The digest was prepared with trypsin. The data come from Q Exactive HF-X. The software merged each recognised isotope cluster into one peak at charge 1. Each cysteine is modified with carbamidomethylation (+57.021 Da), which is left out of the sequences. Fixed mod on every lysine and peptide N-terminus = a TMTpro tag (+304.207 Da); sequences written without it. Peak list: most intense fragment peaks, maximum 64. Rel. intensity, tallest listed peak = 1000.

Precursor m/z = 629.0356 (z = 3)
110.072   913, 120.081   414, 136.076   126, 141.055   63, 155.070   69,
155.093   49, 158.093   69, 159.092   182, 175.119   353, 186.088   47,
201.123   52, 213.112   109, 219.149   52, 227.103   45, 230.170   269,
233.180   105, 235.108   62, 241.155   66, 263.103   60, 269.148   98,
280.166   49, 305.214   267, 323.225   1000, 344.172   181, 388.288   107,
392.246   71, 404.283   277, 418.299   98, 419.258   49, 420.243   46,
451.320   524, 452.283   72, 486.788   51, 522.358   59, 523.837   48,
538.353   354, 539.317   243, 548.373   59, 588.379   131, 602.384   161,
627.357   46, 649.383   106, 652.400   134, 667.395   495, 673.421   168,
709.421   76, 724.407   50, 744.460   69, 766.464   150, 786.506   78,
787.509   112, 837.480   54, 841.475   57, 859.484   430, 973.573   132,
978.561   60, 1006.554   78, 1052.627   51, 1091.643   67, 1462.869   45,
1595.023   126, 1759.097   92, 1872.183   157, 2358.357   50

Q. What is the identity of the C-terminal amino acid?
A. Lysine (K)

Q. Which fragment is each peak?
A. 451.32 = y1 +K; 538.35 = y2 +S; 667.40 = y3 +E; 766.46 = y4 +V; 418.30 = b1 +L; 602.38 = b3 +PS; 786.51 = b5 +LA; 649.38 = y3-H2O; 120.08 = imm. F; 305.21 = cleaved tag

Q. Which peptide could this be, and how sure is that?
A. LPSLAADFVESK
Estimated confidence: 98%
Could also be: n/a

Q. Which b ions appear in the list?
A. b1, b3 and b5.

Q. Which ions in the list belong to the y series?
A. y1, y2, y3 and y4.